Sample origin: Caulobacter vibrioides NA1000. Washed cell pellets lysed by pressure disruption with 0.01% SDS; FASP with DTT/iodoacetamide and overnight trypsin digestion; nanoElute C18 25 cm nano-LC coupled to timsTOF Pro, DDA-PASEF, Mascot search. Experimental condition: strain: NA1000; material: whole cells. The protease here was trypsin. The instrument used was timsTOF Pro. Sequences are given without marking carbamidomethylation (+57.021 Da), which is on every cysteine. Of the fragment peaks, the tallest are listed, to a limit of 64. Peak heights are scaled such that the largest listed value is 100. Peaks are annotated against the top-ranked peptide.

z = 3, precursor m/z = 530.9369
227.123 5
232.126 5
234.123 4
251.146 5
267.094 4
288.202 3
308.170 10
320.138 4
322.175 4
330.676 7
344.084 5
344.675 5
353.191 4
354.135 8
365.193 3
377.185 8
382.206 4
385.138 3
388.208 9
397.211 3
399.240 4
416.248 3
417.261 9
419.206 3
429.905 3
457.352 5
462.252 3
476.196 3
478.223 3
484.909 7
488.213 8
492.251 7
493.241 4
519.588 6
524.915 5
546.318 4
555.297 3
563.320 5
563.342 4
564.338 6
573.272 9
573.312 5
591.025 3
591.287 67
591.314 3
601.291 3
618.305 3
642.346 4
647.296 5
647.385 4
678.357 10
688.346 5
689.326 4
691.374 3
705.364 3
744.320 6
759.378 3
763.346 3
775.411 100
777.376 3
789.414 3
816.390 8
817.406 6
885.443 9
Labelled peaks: b2 (251.146), y2 (288.202), b3 (308.170), y5-H2O(2+) (330.676), b7(2+) (344.675), y6(2+) (388.208), y3-NH3 (399.240), b5 (462.252), int. QPDF (488.213), y8-NH3(2+) (492.251), y13(3+) (493.241), y4 (563.320), b6-H2O (573.272), b6 (591.287), y5 (678.357), b7 (688.346), y6 (775.411), b8 (816.390), y7-H2O (885.443)
Best hit: LHGPGEPQPDFQLR
How sure: very high
Lower-ranked matches: none close
PTMs: none; Mass error: -3.9 ppm; Share of listed intensity explained: 59%; Backbone bonds with an ion: 10 of 13; Source protein: Aminobutyraldehyde dehydrogenase (CCNA_03278, A0A0H3CB81); Organism: Caulobacter vibrioides; Precursor neutral mass: 1589.789 Da; Residues whose order the peaks leave open: P4-G5, F11-Q12, L13-R14